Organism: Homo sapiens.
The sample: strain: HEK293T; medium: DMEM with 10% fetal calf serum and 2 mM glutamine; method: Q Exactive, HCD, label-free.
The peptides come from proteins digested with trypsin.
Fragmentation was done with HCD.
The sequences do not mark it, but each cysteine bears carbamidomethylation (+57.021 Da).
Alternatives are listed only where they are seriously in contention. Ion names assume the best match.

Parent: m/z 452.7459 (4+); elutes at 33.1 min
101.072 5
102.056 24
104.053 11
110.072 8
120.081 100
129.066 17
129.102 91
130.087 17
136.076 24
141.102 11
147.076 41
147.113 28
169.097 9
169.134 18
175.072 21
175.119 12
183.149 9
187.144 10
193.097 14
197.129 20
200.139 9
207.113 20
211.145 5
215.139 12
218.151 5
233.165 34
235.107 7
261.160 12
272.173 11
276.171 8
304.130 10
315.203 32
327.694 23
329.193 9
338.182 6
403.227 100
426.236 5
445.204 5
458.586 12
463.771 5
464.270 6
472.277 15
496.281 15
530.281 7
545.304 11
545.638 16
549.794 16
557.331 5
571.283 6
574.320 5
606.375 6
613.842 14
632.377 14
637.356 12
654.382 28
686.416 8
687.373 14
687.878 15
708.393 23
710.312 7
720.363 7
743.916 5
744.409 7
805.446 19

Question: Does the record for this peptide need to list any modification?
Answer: No, there is none to report.

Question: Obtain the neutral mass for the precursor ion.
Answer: Mass (neutral) 1806.954 Da, computed as (m/z − 1.00728) × 4.

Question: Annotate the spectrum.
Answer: {"y1": 147.11, "y2": 218.15, "y3": 315.20, "y5": 557.33, "y6": 654.38, "y6(2+)": 327.69, "y9(2+)": 463.77, "y11(2+)": 549.79, "y12(2+)": 613.84, "y13(2+)": 687.37, "y13(3+)": 458.59, "y14(2+)": 743.92, "y14(3+)": 496.28, "y15(3+)": 545.30, "y16(3+)": 574.32, "b2": 175.07, "y1-H2O": 129.10, "y1-NH3": 130.09, "y2-H2O": 200.14, "y4-H2O": 426.24, "y6-NH3": 637.36, "b3-H2O": 304.13, "a2": 147.08, "Imm-E": 102.06, "Imm-F": 120.08, "y9(2+)+i": 464.27, "y15(3+)+i": 545.64, "y13(2+)+i": 687.88}

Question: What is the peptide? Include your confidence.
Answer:
#1 SSFLFKGDGSKPLEPAK (prob. 0.99)

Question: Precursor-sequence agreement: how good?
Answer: m/z calculated: 452.7452. Resulting error: +1.6 ppm.

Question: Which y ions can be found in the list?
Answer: y1, y2, y3, y5, y6, y9, y11, y12, y13, y14, y15 and y16.

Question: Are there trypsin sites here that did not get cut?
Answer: Missed sites: 1, after K6.